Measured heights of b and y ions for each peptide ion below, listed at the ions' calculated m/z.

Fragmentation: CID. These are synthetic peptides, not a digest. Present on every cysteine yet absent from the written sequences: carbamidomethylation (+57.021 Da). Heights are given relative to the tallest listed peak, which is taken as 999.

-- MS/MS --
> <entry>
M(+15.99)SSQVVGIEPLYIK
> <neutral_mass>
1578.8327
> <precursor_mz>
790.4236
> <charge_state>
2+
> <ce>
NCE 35
(235.075,15)(b(2)) (260.197,29)(y(2)) (322.107,14)(b(3)) (423.260,49)(y(3)) (438.265,34)(y(7)++) (450.165,48)(b(4)) (516.310,15)(y(9)++) (536.344,9)(y(4)) (549.234,211)(b(5)) (633.397,312)(y(5))
(648.302,314)(b(6)) (673.390,16)(y(12)++) (705.324,47)(b(7)) (762.440,629)(y(6)) (818.408,258)(b(8)) (875.524,112)(y(7)) (932.545,999)(y(8)) (947.450,198)(b(9)) (1031.614,638)(y(9)) (1044.503,3)(b(10))
(1130.682,160)(y(10)) (1157.587,53)(b(11)) (1258.741,68)(y(11)) (1320.650,88)(b(12)) (1345.773,40)(y(12)) (1432.805,15)(y(13)) (1433.734,73)(b(13))

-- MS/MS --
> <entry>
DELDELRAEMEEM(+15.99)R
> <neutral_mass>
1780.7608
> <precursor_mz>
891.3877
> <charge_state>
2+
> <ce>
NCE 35
(322.154,63)(y(2)) (358.161,6)(b(3)) (436.211,6)(b(7)++) (451.197,73)(y(3)) (456.184,2)(y(7)++) (473.188,8)(b(4)) (534.234,24)(y(8)++) (536.251,11)(b(9)++) (580.240,28)(y(4)) (590.776,199)(y(9)++)
(602.230,25)(b(5)) (655.297,584)(y(10)++) (666.293,7)(b(11)++) (711.280,120)(y(5)) (712.811,61)(y(11)++) (715.314,25)(b(6)) (730.814,31)(b(12)++) (769.353,345)(y(12)++) (804.332,26)(b(13)++) (833.874,999)(y(13)++)
(840.323,44)(y(6)) (871.416,86)(b(7)) (911.360,64)(y(7)) (942.453,33)(b(8)) (1067.461,12)(y(8)) (1071.495,195)(b(9)) (1180.545,5)(y(9)) (1202.536,48)(b(10)) (1309.588,2)(y(10)) (1331.578,181)(b(11))
(1460.621,372)(b(12)) (1537.698,2)(y(12)) (1607.656,39)(b(13))

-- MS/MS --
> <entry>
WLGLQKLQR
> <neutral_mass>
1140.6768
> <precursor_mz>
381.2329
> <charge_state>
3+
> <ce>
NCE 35
(152.092,1)(y(2)++) (175.119,15)(y(1)) (208.634,17)(y(3)++) (300.171,155)(b(2)) (303.178,42)(y(2)) (336.711,20)(y(5)++) (357.192,12)(b(3)) (393.253,96)(y(6)++) (416.262,52)(y(3)) (420.261,4)(b(7)++)
(421.764,999)(y(7)++) (470.276,12)(b(4)) (478.306,349)(y(8)++) (484.290,10)(b(8)++) (544.357,20)(y(4)) (598.335,2)(b(5)) (672.415,2)(y(5)) (726.430,1)(b(6)) (839.514,1)(b(7))

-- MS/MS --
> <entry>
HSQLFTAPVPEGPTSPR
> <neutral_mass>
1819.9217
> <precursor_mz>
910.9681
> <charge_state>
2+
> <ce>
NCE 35
(272.172,11)(y(2)) (353.157,25)(b(3)) (359.204,8)(y(3)) (460.251,3)(y(4)) (466.241,67)(b(4)) (470.248,1)(y(9)++) (491.261,2)(b(9)++) (518.775,3)(y(10)++) (539.788,2)(b(10)++) (554.293,2)(y(11)++)
(557.304,21)(y(5)) (604.309,2)(b(11)++) (613.309,114)(b(5)) (614.326,215)(y(6)) (632.820,2)(b(12)++) (678.351,18)(y(13)++) (681.346,2)(b(13)++) (714.357,74)(b(6)) (734.893,2)(y(14)++) (743.368,10)(y(7))
(775.386,1)(b(15)++) (785.394,357)(b(7)) (798.923,7)(y(15)++) (840.421,524)(y(8)) (842.439,23)(y(16)++) (882.447,15)(b(8)) (939.489,17)(y(9)) (981.515,258)(b(9)) (1036.542,999)(y(10)) (1078.568,6)(b(10))
(1107.579,298)(y(11)) (1207.611,97)(b(11)) (1208.627,374)(y(12)) (1264.632,15)(b(12)) (1355.695,197)(y(13)) (1361.685,1)(b(13)) (1462.733,9)(b(14)) (1468.779,92)(y(14)) (1549.765,14)(b(15)) (1596.838,70)(y(15))
(1646.817,2)(b(16)) (1683.870,17)(y(16))

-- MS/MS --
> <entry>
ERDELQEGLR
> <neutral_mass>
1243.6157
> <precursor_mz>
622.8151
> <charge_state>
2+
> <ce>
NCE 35
(175.119,11)(y(1)) (286.151,52)(b(2)) (288.203,11)(y(2)) (322.156,2)(b(5)++) (345.224,258)(y(3)) (358.208,8)(y(6)++) (386.185,2)(b(6)++) (401.178,109)(b(3)) (474.267,88)(y(4)) (479.217,8)(b(8)++)
(480.243,2)(y(8)++) (530.221,101)(b(4)) (535.759,5)(b(9)++) (558.294,999)(y(9)++) (602.326,116)(y(5)) (643.305,34)(b(5)) (715.410,212)(y(6)) (771.363,85)(b(6)) (844.452,194)(y(7)) (900.406,229)(b(7))
(957.427,63)(b(8)) (959.479,195)(y(8)) (1070.511,100)(b(9)) (1115.580,2)(y(9))

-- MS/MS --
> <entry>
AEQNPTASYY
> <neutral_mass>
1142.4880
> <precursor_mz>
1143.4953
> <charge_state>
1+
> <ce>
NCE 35
(329.146,4)(b(3)) (345.145,4)(y(2)) (432.177,7)(y(3)) (443.188,20)(b(4)) (503.214,9)(y(4)) (540.241,13)(b(5)) (604.261,6)(y(5)) (641.289,73)(b(6)) (701.314,647)(y(6)) (712.326,483)(b(7))
(799.358,409)(b(8)) (815.357,133)(y(7)) (943.416,81)(y(8)) (962.421,999)(b(9)) (1072.458,6)(y(9))

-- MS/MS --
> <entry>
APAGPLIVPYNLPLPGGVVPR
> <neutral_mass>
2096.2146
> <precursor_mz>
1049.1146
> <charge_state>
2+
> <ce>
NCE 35
(297.156,1)(b(4)) (371.240,5)(y(3)) (394.208,2)(b(5)) (470.309,2)(y(4)) (507.293,34)(b(6)) (527.330,3)(y(5)) (584.352,4)(y(6)) (620.377,116)(b(7)) (641.369,1)(y(12)++) (681.404,120)(y(7))
(689.896,17)(y(13)++) (719.445,236)(b(8)) (739.430,8)(y(14)++) (794.488,10)(y(8)) (816.498,9)(b(9)) (852.514,3)(y(16)++) (891.541,222)(y(9)) (901.040,47)(y(17)++) (929.551,35)(y(18)++) (965.070,12)(y(19)++)
(979.561,17)(b(10)) (1004.625,57)(y(10)) (1013.596,34)(y(20)++) (1093.604,19)(b(11)) (1118.668,36)(y(11)) (1206.688,80)(b(12)) (1281.731,25)(y(12)) (1303.741,3)(b(13)) (1378.784,999)(y(13)) (1416.825,56)(b(14))
(1477.853,320)(y(14)) (1513.878,2)(b(15)) (1570.899,1)(b(16)) (1590.937,53)(y(15)) (1627.921,2)(b(17)) (1704.021,4)(y(16)) (1726.989,10)(b(18)) (1801.073,8)(y(17)) (1826.057,25)(b(19)) (1858.095,3)(y(18))
(1923.110,5)(b(20)) (1929.132,7)(y(19))

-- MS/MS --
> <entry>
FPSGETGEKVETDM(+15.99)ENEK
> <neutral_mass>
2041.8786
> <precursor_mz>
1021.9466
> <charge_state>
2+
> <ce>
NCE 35
(332.160,30)(b(3)) (390.198,163)(y(3)) (467.219,34)(b(9)++) (518.225,174)(b(5)) (519.241,268)(y(4)) (555.735,37)(y(9)++) (581.275,15)(b(11)++) (619.272,81)(b(6)) (631.799,11)(b(12)++) (666.276,824)(y(5))
(676.294,114)(b(7)) (684.303,29)(y(11)++) (689.312,33)(b(13)++) (762.830,99)(b(14)++) (781.303,160)(y(6)) (805.336,271)(b(8)) (856.370,394)(y(15)++) (882.351,705)(y(7)) (884.373,116)(b(16)++) (933.431,721)(b(9))
(948.894,646)(b(17)++) (1011.394,390)(y(8)) (1032.500,272)(b(10)) (1110.462,380)(y(9)) (1161.542,526)(b(11)) (1238.557,375)(y(10)) (1262.590,247)(b(12)) (1367.599,62)(y(11)) (1377.617,999)(b(13)) (1424.621,198)(y(12))
(1525.669,283)(y(13)) (1653.695,131)(b(15)) (1654.711,123)(y(14)) (1711.733,31)(y(15)) (1767.738,34)(b(16)) (1798.765,72)(y(16))